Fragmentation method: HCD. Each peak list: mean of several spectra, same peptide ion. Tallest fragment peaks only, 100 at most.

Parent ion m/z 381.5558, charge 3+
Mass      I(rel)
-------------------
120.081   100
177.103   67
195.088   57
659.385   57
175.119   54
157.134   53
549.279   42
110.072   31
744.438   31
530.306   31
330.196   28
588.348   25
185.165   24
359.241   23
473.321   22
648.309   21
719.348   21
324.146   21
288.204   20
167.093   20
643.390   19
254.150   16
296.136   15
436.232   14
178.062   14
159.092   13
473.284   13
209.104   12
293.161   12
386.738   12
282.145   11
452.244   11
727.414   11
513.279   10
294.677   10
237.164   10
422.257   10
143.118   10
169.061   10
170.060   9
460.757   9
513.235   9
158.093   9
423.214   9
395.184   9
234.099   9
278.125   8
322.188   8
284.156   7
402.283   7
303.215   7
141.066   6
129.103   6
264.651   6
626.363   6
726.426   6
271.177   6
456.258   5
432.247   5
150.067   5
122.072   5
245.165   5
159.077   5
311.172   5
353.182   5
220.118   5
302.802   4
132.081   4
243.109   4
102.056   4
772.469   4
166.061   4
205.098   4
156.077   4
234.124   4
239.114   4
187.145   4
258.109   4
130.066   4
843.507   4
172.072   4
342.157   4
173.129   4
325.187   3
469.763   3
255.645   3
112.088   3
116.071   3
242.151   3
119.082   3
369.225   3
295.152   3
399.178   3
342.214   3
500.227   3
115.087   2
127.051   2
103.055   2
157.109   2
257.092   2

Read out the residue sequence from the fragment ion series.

The neutral mass of the precursor (m/z 381.5558, 3+) is 1141.646 Da.

y series, C-terminal residue first, counted from water plus a proton (19.018):
y1 175.119: +156.101 = R
y2 303.215: +128.096 = K
y3 402.283: +99.068 = V
y4 473.321: +71.038 = A
y5 588.348: +115.027 = D
y6 659.385: +71.037 = A
y7 772.469: +113.084 = L/I
y8 843.507: +71.038 = A
Between the last y ion and the whole peptide (MH+): 299.15 = possibly L/I + W

Reading, N- to C-terminus: [299.15 Da]ALADAVKR (unresolved stretches are given as masses). Leu and Ile weigh the same, so both are written L.

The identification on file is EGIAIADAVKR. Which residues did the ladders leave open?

299.15 = EGI (calculated 299.148)
Calculated mass 1141.646 Da; observed 1141.646 Da.

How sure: 99%
Fragment matches: 659.385 (y6); 175.119 (y1); 330.196 (y6^2); 588.348 (y5); 473.321 (y4); 386.738 (y7^2); 282.145 (b3-H2O); 294.677 (y5^2); 237.164 (y4^2); 422.257 (y8^2); 169.061 (b2-H2O); 158.093 (y1-NH3); 402.283 (y3); 303.215 (y2); 159.077 (a2); 353.182 (b4-H2O); 102.056 (a1); 772.469 (y7); 258.109 (int. ADA); 843.507 (y8); 112.088 (immonium R-NH3); 242.151 (int. GIA); 157.109 (y1-H2O)